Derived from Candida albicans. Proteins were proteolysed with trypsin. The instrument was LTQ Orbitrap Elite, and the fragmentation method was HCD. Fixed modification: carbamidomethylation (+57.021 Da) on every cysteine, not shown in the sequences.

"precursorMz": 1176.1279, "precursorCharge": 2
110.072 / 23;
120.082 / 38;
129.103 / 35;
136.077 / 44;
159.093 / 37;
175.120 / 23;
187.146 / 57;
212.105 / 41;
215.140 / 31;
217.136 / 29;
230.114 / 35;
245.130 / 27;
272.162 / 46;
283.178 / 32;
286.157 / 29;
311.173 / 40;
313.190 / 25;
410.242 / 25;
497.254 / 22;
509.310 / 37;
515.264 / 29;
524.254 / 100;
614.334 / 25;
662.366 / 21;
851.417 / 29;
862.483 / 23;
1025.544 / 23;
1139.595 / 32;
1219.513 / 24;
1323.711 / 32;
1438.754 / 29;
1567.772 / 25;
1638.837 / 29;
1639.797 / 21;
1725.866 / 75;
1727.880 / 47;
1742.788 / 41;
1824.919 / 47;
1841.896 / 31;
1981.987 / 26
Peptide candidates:
* TIGVGVVSAEDALNYSLSGVMLR (prob. 0.99)
Mods: none; Molecular formula: C102H171N27O34S; Calculated monoisotopic mass: 2350.2202 Da; Precursor mass error: +8.9 ppm; Explained intensity: 45%; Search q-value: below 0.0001; From protein: Nuc2p (NUC2, Q5AH07); Residues: 287-309; Taxon: Candida albicans; Neutral mass: 2350.241 Da; Order not fixed by the main ion series: T1-I2, V4-V6, A12-L13, S16-L17, S18-L22
Matched peaks: 136.077 imm Y, 175.120 y1+, 187.146 a2+, 215.140 b2+, 272.162 b3+, 313.190 internal GVGV, 410.242 b5-H2O+, 509.310 b6-H2O+, 662.366 y6+, 862.483 y8+, 1025.544 y9+, 1139.595 y10+, 1323.711 y12+, 1438.754 y13+, 1567.772 y14+, 1638.837 y15+, 1725.866 y16+, 1824.919 y17+